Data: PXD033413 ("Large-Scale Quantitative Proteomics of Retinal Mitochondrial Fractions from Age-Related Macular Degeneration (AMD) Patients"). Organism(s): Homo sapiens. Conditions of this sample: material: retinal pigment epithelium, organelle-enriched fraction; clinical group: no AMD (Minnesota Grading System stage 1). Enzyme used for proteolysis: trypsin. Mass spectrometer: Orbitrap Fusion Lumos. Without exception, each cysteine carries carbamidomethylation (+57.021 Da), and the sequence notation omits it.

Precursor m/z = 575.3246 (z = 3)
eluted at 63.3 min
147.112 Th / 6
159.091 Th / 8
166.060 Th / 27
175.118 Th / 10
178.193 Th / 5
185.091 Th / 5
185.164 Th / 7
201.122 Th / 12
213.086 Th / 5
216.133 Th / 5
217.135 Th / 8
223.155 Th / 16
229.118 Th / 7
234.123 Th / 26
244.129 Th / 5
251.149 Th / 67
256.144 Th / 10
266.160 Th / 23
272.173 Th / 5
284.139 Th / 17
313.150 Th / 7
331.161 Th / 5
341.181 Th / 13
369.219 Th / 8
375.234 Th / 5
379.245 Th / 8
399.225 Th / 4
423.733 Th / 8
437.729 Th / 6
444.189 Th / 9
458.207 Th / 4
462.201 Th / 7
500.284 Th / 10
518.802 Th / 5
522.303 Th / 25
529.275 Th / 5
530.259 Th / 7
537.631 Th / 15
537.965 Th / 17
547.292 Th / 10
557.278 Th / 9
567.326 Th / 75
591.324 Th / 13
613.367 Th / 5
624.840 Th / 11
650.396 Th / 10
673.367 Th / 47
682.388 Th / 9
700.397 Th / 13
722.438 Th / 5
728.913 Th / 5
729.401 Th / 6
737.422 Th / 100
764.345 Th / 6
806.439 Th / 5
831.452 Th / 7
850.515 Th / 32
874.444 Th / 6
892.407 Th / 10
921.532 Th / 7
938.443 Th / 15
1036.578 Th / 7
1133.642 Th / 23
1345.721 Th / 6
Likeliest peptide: IHKPDPWLSKFLSR [99%]
Calculated monoisotopic mass: 1722.9570 Da; Explained intensity: 68%; Bonds covered: 12 of 13; From protein: Peroxisomal bifunctional enzyme (EHHADH, Q08426); Location: 589-602; Precursor neutral mass: 1722.952 Da; Order not fixed by the main ion series: L12-S13
Peak identities: immonium W 159.091, y1+ 175.118, internal PD-CO 185.091, internal LS 201.122, internal PD 213.086, internal SK 216.133, a2+ 223.155, b2+ 251.149, internal PW-CO 256.144, internal HK 266.160, internal PW 284.139, internal KPD 341.181, y6++ 369.219, y3+ 375.234, b3+ 379.245, b7++ 437.729, y8++ 518.802, y4+ 522.303, b9-NH3++ 529.275, y13+++ 537.631, y13+++ 13C 537.965, y9++ 567.326, b5+ 591.324, y10++ 624.840, y5+ 650.396, y11++ 673.367, y6+ 737.422, y7+ 850.515, y9+ 1133.642, y11+ 1345.721